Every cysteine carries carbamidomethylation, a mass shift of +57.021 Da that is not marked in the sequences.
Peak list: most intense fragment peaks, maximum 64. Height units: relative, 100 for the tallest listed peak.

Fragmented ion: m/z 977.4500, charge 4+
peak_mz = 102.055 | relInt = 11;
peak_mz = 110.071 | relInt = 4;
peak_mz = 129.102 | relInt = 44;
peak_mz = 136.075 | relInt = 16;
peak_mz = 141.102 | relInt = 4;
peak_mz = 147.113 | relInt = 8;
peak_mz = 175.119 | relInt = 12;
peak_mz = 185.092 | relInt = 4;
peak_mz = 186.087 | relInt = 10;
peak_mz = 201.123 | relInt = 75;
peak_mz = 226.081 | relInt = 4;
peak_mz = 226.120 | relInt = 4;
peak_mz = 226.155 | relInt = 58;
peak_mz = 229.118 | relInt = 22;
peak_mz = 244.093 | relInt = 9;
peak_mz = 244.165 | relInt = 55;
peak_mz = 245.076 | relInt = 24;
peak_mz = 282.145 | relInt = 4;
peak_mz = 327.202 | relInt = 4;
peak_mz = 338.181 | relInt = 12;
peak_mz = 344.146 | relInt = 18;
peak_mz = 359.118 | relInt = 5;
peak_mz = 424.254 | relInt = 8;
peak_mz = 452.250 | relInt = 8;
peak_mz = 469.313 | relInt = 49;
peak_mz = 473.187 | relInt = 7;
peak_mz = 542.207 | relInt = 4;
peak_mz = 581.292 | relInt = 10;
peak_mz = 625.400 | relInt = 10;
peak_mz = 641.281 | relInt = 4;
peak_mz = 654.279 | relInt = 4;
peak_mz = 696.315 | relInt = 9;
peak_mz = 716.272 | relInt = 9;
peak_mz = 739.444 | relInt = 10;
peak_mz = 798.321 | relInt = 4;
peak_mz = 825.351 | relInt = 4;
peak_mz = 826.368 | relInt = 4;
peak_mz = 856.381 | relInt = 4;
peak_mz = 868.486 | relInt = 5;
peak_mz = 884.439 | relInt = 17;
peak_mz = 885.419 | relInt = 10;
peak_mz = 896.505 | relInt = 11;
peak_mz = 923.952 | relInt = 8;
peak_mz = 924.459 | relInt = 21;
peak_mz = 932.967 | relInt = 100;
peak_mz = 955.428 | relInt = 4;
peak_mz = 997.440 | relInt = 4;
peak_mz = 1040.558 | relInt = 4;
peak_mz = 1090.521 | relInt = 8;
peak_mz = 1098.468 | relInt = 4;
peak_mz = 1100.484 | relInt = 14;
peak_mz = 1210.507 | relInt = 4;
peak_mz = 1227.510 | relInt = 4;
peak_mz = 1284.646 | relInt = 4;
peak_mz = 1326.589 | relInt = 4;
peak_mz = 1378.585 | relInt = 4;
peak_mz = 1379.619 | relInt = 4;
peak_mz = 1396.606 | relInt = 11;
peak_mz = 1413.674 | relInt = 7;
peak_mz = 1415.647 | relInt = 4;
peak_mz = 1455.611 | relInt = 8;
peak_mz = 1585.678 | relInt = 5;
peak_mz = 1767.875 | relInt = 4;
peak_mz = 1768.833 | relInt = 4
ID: DLDENEVERPEEENASANPPSGIEDETAENGVPKPK via the M+1 peak (prob. 65%); alternatively DLDENEVERPEEEN[Deamidated]ASANPPSGIEDETAENGVPKPK (prob. 15%); alternatively DLDENEVERPEEENASAN[Deamidated]PPSGIEDETAENGVPKPK (prob. 10%)
Neutral mass: 3905.771 Da (M+1 peak)
Peak labels, taking the likeliest candidate: 102.055 = immonium E, 129.102 = y1-H2O+, 147.113 = y1+, 185.092 = internal PS, 186.087 = internal NA, 201.123 = a2+, 226.081 = internal EN-H2O, 226.155 = y2-H2O+, 229.118 = b2+, 244.093 = internal EN, 244.165 = y2+, 245.076 = internal DE, 282.145 = internal PPS, 344.146 = b3+, 359.118 = internal DEN, 452.250 = internal PPSGI, 469.313 = y4+, 473.187 = b4+, 581.292 = internal PPSGIE, 625.400 = y6+, 716.272 = b6+, 739.444 = y7+, 798.321 = b7-NH3+, 868.486 = y8+, 884.439 = y17++, 923.952 = y18-H2O++, 924.459 = y18-NH3++, 932.967 = y18++, 1100.484 = b9+, 1284.646 = y12+, 1326.589 = b11+, 1413.674 = y13+, 1455.611 = b12+, 1767.875 = y17+

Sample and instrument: Sampled organism(s): Homo sapiens. Sample details: material: peripheral blood mononuclear cells; treatment: inflammatory stimulation plus dexamethasone; extract: nuclear proteins; method: Q Exactive LC-MS/MS. Digestion protease: trypsin. The method of fragmentation was HCD.